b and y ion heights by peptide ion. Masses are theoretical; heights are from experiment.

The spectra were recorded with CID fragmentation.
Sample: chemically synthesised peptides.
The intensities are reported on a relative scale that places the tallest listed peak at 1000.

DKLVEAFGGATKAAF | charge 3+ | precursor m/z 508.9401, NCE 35
166.086/113 "y1"
179.110/4 "b3²⁺"
237.123/27 "y2"
244.129/56 "b2"
269.155/4 "y5²⁺"
293.166/2 "b5²⁺"
304.674/12 "y6²⁺"
308.160/8 "y3"
328.684/8 "b6²⁺"
333.184/28 "y7²⁺"
357.213/5 "b3"
361.695/69 "y8²⁺"
402.219/97 "b7²⁺"
430.729/83 "b8²⁺"
435.229/75 "y9²⁺"
436.255/51 "y4"
456.282/65 "b4"
459.240/56 "b9²⁺"
470.748/38 "y10²⁺"
494.759/154 "b10²⁺"
535.269/81 "y11²⁺"
537.303/128 "y5"
545.282/56 "b11²⁺"
585.324/31 "b5"
608.340/45 "y6"
609.330/58 "b12²⁺"
641.346/10 "y13²⁺"
644.848/164 "b13²⁺"
656.361/72 "b6"
665.362/69 "y7"
680.367/1000 "b14²⁺"
705.393/20 "y14²⁺"
722.383/92 "y8"
803.430/90 "b7"
860.451/39 "b8"
869.452/3 "y9"
917.473/12 "b9"
988.510/3 "b10"
1089.557/1 "b11"

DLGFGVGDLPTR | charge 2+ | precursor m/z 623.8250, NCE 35
175.119/1 "y1"
229.118/59 "b2"
276.167/7 "y2"
286.140/102 "b3"
373.219/316 "y3"
379.214/3 "y7²⁺"
407.725/10 "y8²⁺"
433.208/163 "b4"
481.259/68 "y9²⁺"
486.303/181 "y4"
490.230/76 "b5"
509.769/313 "y10²⁺"
566.311/23 "y11²⁺"
589.298/562 "b6"
601.330/106 "y5"
646.320/47 "b7"
658.352/1000 "y6"
757.420/152 "y7"
761.346/98 "b8"
814.442/641 "y8"
874.430/248 "b9"
961.510/81 "y9"
971.483/9 "b10"
1018.532/161 "y10"
1072.531/17 "b11"

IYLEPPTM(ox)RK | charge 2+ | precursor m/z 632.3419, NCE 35
277.155/184 "b2"
303.214/14 "y2"
324.679/7 "y5²⁺"
373.205/242 "y6²⁺"
390.239/136 "b3"
437.726/34 "y7²⁺"
450.249/8 "y3"
494.268/154 "y8²⁺"
519.281/178 "b4"
551.297/10 "y4"
559.289/23 "b9²⁺"
575.800/104 "y9²⁺"
616.334/39 "b5"
648.350/30 "y5"
713.387/4 "b6"
745.403/1000 "y6"
814.435/7 "b7"
874.445/112 "y7"
961.470/14 "b8"
987.529/92 "y8"
1117.571/17 "b9"
1150.593/3 "y9"

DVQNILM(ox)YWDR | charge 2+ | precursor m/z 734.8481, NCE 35
215.103/7 "b2"
290.146/124 "y2"
343.161/49 "b3"
450.208/1 "y6²⁺"
457.204/99 "b4"
476.225/172 "y3"
563.771/1 "y8²⁺"
570.288/543 "b5"
627.800/481 "y9²⁺"
639.289/388 "y4"
677.335/29 "y10²⁺"
683.372/209 "b6"
786.324/348 "y5"
830.408/228 "b7"
899.408/1000 "y6"
993.471/136 "b8"
1012.492/97 "y7"
1126.535/213 "y8"
1179.550/167 "b9"
1254.594/25 "y9"
1294.577/39 "b10"

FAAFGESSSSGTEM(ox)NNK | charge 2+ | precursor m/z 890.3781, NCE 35
261.156/12 "y2"
290.150/112 "b3"
375.199/105 "y3"
437.218/89 "b4"
492.209/24 "y9²⁺"
494.240/52 "b5"
522.234/240 "y4"
535.725/13 "y10²⁺"
579.241/37 "y11²⁺"
623.282/230 "b6"
643.762/28 "y12²⁺"
651.277/252 "y5"
672.273/81 "y13²⁺"
710.314/151 "b7"
745.807/794 "y14²⁺"
752.324/206 "y6"
781.325/449 "y15²⁺"
797.346/138 "b8"
809.346/715 "y7"
816.844/39 "y16²⁺"
884.378/2 "b9"
896.378/197 "y8"
971.411/103 "b10"
983.410/679 "y9"
1028.432/41 "b11"
1070.442/643 "y10"
1129.480/74 "b12"
1157.474/1000 "y11"
1258.522/103 "b13"
1286.516/211 "y12"
1343.538/767 "y13"
1405.558/81 "b14"
1490.606/108 "y14"
1519.601/54 "b15"
1561.643/32 "y15"
1632.681/6 "y16"
1633.643/65 "b16"

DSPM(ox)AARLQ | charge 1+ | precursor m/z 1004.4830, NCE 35
300.119/1 "b3"
416.262/2 "y3"
447.154/1 "b4"
487.299/3 "y4"
518.192/3 "b5"
558.336/12 "y5"
589.229/4 "b6"
705.371/3 "y6"
745.330/32 "b7"
802.424/23 "y7"
858.414/68 "b8"
889.456/1000 "y8"